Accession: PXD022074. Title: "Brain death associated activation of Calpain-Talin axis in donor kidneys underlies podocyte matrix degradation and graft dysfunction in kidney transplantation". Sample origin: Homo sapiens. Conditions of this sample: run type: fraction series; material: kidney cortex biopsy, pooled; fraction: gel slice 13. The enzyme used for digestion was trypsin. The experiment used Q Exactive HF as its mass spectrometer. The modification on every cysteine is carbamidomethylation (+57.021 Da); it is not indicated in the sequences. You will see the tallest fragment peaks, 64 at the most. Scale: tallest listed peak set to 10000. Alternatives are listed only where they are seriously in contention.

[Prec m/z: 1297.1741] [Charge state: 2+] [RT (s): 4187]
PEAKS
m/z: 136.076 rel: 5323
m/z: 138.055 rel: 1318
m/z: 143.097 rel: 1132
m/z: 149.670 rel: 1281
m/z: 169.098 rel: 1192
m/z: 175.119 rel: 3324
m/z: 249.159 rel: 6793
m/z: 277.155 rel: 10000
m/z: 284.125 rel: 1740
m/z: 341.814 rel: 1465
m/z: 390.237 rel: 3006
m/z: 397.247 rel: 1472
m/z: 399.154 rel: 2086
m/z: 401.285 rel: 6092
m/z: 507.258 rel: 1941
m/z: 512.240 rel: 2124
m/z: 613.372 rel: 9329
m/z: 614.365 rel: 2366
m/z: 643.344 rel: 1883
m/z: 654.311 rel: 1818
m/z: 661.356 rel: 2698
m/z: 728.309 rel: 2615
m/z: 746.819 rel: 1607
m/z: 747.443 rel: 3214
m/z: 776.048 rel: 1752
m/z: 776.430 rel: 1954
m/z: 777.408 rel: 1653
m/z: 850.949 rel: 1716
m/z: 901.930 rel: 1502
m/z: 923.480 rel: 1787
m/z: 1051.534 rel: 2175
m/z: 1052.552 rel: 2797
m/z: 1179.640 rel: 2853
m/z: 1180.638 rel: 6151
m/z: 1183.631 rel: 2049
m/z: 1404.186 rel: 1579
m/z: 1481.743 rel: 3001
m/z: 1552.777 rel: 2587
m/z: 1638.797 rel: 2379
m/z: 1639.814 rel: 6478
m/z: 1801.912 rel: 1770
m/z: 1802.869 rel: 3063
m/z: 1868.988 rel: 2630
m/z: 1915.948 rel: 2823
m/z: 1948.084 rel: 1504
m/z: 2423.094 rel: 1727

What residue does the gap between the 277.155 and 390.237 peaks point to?
A residue mass of 113.084, that of leucine or isoleucine (L/I), matches the observed gap of 113.082.

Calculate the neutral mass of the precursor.
2592.334 Da. Working: subtract the proton mass 1.00728 from the m/z, then multiply by 2.

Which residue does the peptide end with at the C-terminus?
R (arginine).

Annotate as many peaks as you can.
- y_1, 175.119
- y_3, 401.285
- y_5, 613.372
- y_6, 776.430
- y_7, 923.480
- y_9, 1179.640
- y_13, 1638.797
- y_14, 1801.912
- b_2, 277.155
- b_3, 390.237
- b_6-H2O, 661.356
- a_2, 249.159
- imm Y, 136.076

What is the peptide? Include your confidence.
LYITTSLYSAWDKQFYPDLIR (confident, 99%)

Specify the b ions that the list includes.
b2 and b3.